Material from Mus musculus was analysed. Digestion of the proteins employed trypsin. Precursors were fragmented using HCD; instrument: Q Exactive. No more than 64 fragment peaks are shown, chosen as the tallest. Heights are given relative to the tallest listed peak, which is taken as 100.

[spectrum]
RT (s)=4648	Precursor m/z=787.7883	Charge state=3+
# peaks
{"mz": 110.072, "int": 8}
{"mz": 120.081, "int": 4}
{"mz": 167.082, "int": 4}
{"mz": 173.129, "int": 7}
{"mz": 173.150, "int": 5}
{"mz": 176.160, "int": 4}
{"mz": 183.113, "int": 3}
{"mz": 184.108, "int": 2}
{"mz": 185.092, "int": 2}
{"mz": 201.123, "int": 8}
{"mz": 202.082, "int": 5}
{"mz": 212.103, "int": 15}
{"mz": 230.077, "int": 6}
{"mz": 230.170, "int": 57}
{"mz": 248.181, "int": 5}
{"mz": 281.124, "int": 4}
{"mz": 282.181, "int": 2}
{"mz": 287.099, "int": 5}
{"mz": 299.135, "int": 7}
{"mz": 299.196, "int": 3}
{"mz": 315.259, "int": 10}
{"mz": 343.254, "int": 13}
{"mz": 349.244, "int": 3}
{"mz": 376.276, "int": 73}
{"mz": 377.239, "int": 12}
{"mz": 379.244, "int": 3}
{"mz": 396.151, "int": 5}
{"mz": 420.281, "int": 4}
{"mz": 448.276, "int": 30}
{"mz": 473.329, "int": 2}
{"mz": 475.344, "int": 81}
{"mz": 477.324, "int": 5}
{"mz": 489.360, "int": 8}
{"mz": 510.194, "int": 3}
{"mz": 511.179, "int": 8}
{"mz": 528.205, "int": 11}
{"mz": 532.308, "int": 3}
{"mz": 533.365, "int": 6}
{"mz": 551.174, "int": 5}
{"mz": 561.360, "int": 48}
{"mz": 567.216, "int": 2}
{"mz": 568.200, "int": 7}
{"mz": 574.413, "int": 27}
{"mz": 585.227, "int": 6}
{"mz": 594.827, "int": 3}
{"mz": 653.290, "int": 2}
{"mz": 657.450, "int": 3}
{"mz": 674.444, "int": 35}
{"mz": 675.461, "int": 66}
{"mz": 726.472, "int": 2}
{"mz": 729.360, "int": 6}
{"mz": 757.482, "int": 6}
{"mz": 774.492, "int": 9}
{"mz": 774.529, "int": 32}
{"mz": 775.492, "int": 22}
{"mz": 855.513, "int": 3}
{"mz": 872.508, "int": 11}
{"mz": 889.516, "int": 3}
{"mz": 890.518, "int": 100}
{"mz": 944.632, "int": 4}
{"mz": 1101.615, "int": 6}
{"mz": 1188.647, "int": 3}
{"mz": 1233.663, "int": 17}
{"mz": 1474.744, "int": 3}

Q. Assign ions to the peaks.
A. {"376.276": "y1", "475.344": "y2", "574.413": "y3", "675.461": "y4", "774.529": "y5", "944.632": "y7", "377.239": "b1", "448.276": "b2", "561.360": "b3", "674.444": "b4", "775.492": "b5", "890.518": "b6", "1101.615": "b8", "1188.647": "b9", "1474.744": "b12", "657.450": "y4-H2O", "757.482": "b5-H2O", "872.508": "b6-H2O", "349.244": "a1", "420.281": "a2", "533.365": "a3", "173.129": "VT-CO internal", "183.113": "VT-H2O internal", "184.108": "PN-CO internal", "201.123": "VT internal", "202.082": "NS internal", "212.103": "PN internal", "230.077": "ND internal", "281.124": "PNS-H2O internal", "287.099": "NDG internal", "299.135": "PNS internal", "528.205": "PNSND internal", "585.227": "PNSNDG internal", "120.081": "immonium F", "230.170": "intact tag"}

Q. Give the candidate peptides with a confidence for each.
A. (tmt)-FAILTDPNSNDGLVTVVK(tmt) (confidence 99%)

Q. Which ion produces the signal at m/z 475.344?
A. The ion y2 accounts for m/z 475.344: the last 2 residues (VK), charge 1+.